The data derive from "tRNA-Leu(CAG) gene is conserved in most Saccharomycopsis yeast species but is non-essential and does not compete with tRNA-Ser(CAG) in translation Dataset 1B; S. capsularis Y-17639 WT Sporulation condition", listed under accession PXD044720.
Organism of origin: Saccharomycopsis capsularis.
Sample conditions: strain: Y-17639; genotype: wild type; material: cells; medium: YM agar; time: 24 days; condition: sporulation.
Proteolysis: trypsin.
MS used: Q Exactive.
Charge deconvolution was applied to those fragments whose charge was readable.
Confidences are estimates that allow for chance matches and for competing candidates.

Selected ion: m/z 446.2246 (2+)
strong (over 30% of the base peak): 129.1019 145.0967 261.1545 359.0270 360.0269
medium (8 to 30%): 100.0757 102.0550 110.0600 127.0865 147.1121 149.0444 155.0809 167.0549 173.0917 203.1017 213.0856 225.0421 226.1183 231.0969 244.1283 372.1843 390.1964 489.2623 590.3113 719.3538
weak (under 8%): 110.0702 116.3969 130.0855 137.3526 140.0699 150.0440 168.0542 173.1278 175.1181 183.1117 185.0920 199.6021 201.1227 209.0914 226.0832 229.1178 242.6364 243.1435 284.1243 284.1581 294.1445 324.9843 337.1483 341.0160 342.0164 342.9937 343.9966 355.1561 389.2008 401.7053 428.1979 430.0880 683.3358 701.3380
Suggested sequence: no confident match
Measured neutral mass: 890.435 Da